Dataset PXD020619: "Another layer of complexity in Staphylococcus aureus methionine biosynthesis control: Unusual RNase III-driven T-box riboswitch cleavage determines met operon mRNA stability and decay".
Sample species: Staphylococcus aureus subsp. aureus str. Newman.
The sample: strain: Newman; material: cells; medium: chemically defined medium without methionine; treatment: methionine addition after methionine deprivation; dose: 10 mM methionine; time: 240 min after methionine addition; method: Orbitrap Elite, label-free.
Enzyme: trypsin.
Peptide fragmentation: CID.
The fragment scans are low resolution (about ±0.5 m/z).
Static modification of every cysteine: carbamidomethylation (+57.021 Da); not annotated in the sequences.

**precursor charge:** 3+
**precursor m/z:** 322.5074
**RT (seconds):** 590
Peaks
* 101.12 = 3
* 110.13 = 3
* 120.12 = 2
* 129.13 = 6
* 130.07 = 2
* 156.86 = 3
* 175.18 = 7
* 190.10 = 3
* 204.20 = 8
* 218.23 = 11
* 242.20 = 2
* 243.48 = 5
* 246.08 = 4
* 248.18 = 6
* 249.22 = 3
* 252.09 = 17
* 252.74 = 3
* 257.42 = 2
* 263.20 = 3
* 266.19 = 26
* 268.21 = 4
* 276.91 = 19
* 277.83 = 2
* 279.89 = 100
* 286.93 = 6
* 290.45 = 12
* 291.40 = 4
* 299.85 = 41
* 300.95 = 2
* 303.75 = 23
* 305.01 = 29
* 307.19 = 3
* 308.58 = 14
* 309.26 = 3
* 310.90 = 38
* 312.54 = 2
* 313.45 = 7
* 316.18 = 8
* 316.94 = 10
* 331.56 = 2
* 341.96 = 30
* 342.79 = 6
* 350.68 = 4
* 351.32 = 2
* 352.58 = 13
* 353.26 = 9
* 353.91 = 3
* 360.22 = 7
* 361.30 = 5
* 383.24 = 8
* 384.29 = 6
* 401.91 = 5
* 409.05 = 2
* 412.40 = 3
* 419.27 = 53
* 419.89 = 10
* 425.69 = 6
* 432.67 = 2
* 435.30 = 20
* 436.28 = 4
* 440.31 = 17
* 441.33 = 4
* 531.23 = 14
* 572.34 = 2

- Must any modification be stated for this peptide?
  No, there is none to report.

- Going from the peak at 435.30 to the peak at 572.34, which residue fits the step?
  The two peaks differ by 137.04; this matches histidine (H), residue mass 137.06.

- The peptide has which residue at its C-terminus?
  Arginine [R].

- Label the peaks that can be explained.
  y1 (175.18), y3 (435.30), y3^2 (218.23), y4 (572.34), y6^2 (419.27), y6^3 (279.89), y7^3 (303.75), b2 (129.13), b5 (531.23), a2 (101.12), b3 or b5^2 (266.19), Imm-H (110.13), Imm-F (120.12), y3 iso1 (436.28)

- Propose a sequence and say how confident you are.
    GAHQHIFR, 0.98

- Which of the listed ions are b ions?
  b2 and b5.

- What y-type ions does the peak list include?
  y1, y3, y4, y6 and y7.